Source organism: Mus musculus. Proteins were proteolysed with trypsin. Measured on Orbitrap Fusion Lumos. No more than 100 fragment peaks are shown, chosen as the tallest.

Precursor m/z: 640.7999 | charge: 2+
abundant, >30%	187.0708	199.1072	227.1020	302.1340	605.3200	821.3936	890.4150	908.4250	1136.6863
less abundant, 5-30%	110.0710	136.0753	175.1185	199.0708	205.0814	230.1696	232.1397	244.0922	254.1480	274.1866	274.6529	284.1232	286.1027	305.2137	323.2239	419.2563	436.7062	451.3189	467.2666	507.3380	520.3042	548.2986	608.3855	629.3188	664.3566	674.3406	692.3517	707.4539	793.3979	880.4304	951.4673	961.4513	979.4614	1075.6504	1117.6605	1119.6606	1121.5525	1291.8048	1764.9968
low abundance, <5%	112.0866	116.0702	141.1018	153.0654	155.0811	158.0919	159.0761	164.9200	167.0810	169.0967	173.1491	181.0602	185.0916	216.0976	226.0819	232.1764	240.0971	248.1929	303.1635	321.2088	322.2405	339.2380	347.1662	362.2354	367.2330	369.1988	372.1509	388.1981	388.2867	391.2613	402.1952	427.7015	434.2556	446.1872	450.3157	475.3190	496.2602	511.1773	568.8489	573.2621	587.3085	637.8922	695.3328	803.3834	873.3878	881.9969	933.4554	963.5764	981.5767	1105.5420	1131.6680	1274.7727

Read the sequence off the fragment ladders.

The precursor m/z of 640.7999 at charge 2+ translates to a neutral mass of 1279.585 Da.

The b series is read from the N-terminus and starts from a proton (1.007):
b1 419.2563: +418.2490 = N with the terminal +304.21
b2 548.2986: +129.0423 = E
b3 605.3200: +57.0214 = G
b4 692.3517: +87.0317 = S
b5 821.3936: +129.0419 = E
b6 908.4250: +87.0314 = S
b7 979.4614: +71.0364 = A
From the last b ion to the whole peptide (MH+, less water): 283.12 = possibly P + W

Together the steps give (+304.21)-NEGSESA<gap 283.12>, with each open stretch written as its mass.

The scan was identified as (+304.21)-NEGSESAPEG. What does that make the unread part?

283.12: PEG, 283.117 by calculation
Its calculated mass is 1279.585 Da, and the precursor gives 1279.585.

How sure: very strong
Fragment matches: 205.08 y2, 302.13 y3, 419.26 b1, 548.30 b2, 605.32 b3, 692.35 b4, 821.39 b5, 908.43 b6, 979.46 b7, 187.07 y2-H2O, 284.12 y3-H2O, 587.31 b3-H2O, 674.34 b4-H2O, 803.38 b5-H2O, 890.42 b6-H2O, 961.45 b7-H2O, 391.26 a1, 520.30 a2, 664.36 a4, 793.40 a5, 880.43 a6, 951.47 a7, 305.21 tag ion